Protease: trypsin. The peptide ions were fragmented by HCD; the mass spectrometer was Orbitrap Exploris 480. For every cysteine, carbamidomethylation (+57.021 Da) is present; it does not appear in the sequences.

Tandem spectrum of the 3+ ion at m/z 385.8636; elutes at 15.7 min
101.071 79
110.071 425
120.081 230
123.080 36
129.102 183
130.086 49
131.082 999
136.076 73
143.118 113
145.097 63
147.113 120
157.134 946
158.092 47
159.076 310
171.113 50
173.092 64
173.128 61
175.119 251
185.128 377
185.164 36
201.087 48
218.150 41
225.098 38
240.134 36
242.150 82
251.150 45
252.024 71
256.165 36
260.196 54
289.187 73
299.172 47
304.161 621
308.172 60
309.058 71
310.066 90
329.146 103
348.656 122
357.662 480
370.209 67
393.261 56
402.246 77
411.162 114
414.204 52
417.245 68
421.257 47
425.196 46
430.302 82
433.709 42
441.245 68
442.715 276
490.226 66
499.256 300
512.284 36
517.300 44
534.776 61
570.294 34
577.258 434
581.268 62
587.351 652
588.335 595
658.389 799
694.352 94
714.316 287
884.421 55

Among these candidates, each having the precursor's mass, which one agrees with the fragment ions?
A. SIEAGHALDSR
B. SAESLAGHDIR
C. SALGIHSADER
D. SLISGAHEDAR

C: SALGIHSADER. Matched b and y ions per candidate: 2 for A, 4 for B, 12 for C and 3 for D.

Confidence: confident
Peak labels: 131.082 -> a2; 157.134 -> int. AL-28; 304.161 -> y2; 357.662 -> y6^2+; 577.258 -> y5; 110.071 -> H immonium; 185.128 -> int. AL; 159.076 -> b2; 499.256 -> y9^2+; 714.316 -> y6; 442.715 -> y8^2+; 175.119 -> y1; 348.656 -> y6-18^2+; 411.162 -> int. HSAD; 143.118 -> int. LG-28; 242.150 -> int. ALG; 490.226 -> y4; 534.776 -> y10^2+; 308.172 -> int. GIH; 884.421 -> y8; 414.204 -> y7^2+; 171.113 -> int. LG; 158.092 -> y1-17; 421.257 -> int. LGIH; 251.150 -> int. IH; 433.709 -> y8-18^2+; 225.098 -> int. HS